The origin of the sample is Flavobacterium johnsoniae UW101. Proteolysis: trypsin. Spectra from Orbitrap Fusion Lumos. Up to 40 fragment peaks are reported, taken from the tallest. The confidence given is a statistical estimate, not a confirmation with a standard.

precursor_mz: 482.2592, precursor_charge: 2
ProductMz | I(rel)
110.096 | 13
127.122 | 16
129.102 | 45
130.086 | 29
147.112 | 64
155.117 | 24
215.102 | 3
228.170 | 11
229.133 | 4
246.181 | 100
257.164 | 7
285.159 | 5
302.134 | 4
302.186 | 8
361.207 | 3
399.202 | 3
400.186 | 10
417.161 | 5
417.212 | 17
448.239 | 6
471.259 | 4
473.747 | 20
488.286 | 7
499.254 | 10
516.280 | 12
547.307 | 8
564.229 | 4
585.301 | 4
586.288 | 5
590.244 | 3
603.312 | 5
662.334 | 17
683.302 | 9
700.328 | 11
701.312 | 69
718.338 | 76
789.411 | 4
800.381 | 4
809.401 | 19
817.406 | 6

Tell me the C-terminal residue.
Lysine, K.

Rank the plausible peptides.
* [Delta:H(2)C(2)]-KFDVSDVK 90%

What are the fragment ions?
* 127.122 = a1
* 129.102 = y1-H2O
* 130.086 = y1-NH3
* 147.112 = y1
* 155.117 = b1
* 215.102 = int DV
* 228.170 = y2-H2O
* 246.181 = y2
* 285.159 = b2-NH3
* 302.134 = int DVS
* 302.186 = b2
* 361.207 = y3
* 399.202 = b3-H2O
* 400.186 = b3-NH3
* 417.161 = int DVSD
* 417.212 = b3
* 448.239 = y4
* 473.747 = prec-NH3²⁺
* 488.286 = a4
* 499.254 = b4-NH3
* 516.280 = b4
* 547.307 = y5
* 585.301 = b5-H2O
* 586.288 = b5-NH3
* 603.312 = b5
* 662.334 = y6
* 700.328 = b6-H2O
* 701.312 = b6-NH3
* 718.338 = b6
* 789.411 = a7
* 800.381 = b7-NH3
* 809.401 = y7
* 817.406 = b7

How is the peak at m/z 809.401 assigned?
Peak m/z 809.401 -> y7: the last 7 residues (FDVSDVK), charge 1+.